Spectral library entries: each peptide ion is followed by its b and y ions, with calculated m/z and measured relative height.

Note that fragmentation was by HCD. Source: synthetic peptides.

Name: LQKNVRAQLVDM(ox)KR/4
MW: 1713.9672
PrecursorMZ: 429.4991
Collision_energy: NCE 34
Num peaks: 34
152.111 30 y(2)++
175.119 868 y(1)
222.120 60 y(5)+++
225.628 999 y(3)++
242.150 505 b(2)
283.142 99 y(4)++
303.214 364 y(2)
313.523 25 b(8)+++
332.676 97 y(5)++
389.218 41 y(6)++
405.751 175 b(7)++
411.236 24 y(10)+++
422.582 13 b(11)+++
449.250 60 y(11)+++
450.249 301 y(3)
453.247 83 y(7)++
469.780 737 b(8)++
491.949 352 y(12)+++
514.292 21 b(13)+++
526.322 288 b(9)++
534.635 18 y(13)+++
565.276 811 y(4)
566.816 118 y(9)++
575.856 40 b(10)++
616.351 248 y(10)++
633.370 165 b(11)++
664.345 263 y(5)
673.372 617 y(11)++
737.420 57 y(12)++
739.457 17 b(6)
777.429 61 y(6)
810.494 152 b(7)
905.487 27 y(7)
938.553 86 b(8)

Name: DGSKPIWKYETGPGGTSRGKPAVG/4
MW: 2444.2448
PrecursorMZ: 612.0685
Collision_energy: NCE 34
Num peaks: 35
173.056 165 b(2)
175.108 239 y(2)
260.088 80 b(3)
343.198 550 y(4)
361.868 41 y(12)+++
388.183 83 b(4)
465.262 45 y(10)++
485.235 81 b(5)
493.773 55 y(11)++
538.282 183 b(9)++
542.299 621 y(12)++
554.625 119 y(17)+++
570.810 709 y(13)++
598.320 426 b(6)
602.803 155 b(10)++
616.651 145 y(18)+++
621.333 999 y(14)++
653.327 60 b(11)++
654.346 90 y(19)+++
681.838 77 b(12)++
685.855 575 y(15)++
686.697 587 y(20)+++
729.395 58 y(21)+++
758.875 108 b(14)++
767.386 812 y(16)++
784.399 430 b(7)
831.434 275 y(17)++
872.495 47 y(9)
912.494 190 b(8)
924.474 209 y(18)++
929.516 104 y(10)
986.538 114 y(11)
1083.591 166 y(12)
1140.612 104 y(13)
1241.660 51 y(14)

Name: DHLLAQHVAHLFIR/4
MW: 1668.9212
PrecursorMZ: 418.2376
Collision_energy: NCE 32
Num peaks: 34
175.119 247 y(1)
218.139 12 y(3)++
253.093 762 b(2)
274.681 61 y(4)++
288.203 296 y(2)
331.531 94 y(8)+++
343.211 208 y(5)++
366.177 423 b(3)
374.865 32 b(10)+++
378.729 145 y(6)++
397.896 43 y(10)+++
408.212 185 b(7)++
428.264 146 y(7)++
435.271 999 y(3)
435.591 60 y(11)+++
457.746 80 b(8)++
473.286 23 y(12)+++
479.261 223 b(4)
493.264 109 b(9)++
496.793 337 y(8)++
548.355 396 y(4)
550.298 154 b(5)
560.822 11 y(9)++
561.794 65 b(10)++
596.341 160 y(10)++
652.883 75 y(11)++
678.357 88 b(6)
685.414 140 y(5)
756.452 344 y(6)
815.416 43 b(7)
855.520 140 y(7)
914.484 34 b(8)
985.521 67 b(9)
992.579 27 y(8)

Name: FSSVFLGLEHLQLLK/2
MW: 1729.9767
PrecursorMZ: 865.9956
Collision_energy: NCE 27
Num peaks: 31
147.113 97 y(1)
235.108 69 b(2)
260.197 96 y(2)
322.140 65 b(3)
373.281 109 y(3)
421.208 103 b(4)
501.340 111 y(4)
525.819 26 y(9)++
568.277 64 b(5)
582.361 49 y(10)++
614.424 75 y(5)
655.895 213 y(11)++
679.859 92 b(12)++
681.361 48 b(6)
705.429 129 y(12)++
748.945 151 y(13)++
751.482 165 y(6)
792.461 126 y(14)++
792.943 25 b(14)++
880.525 180 y(7)
993.609 135 y(8)
1050.631 999 y(9)
1117.568 44 b(10)
1163.715 446 y(10)
1230.652 67 b(11)
1310.783 564 y(11)
1358.710 75 b(12)
1409.851 44 y(12)
1471.794 111 b(13)
1496.884 67 y(13)
1584.878 85 b(14)